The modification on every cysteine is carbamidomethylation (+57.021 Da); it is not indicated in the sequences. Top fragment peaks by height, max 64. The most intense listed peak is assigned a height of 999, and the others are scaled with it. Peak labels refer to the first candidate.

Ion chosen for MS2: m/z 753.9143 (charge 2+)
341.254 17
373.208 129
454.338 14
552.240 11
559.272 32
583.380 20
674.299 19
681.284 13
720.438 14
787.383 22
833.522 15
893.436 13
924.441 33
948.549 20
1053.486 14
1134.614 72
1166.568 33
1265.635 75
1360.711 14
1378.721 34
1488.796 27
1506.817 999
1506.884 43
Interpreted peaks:
1506.817,precursor
373.208,y3
1265.635,y11
1134.614,b10
1378.721,y12
924.441,y8
1166.568,y10
559.272,y5
787.383,y7
583.380,b5
948.549,b8
674.299,y6
341.254,b3
833.522,b7
720.438,b6
1053.486,y9
1360.711,b12
454.338,b4
Assignment: KIVIEHLDADPEK - 99%
Formula: C67H111N17O22 | Mass error: +3.4 ppm | Explained intensity: 94% | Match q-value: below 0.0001 | Organism: Caulobacter vibrioides | Precursor neutral mass: 1505.814 Da | Residues the ladder does not order: A9-D10, P11-E12

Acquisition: Taxonomy: Caulobacter vibrioides NA1000. Conditions of this sample: strain: NA1000; material: whole cells. The sample was digested using trypsin. Mass spectrometer used: timsTOF Pro.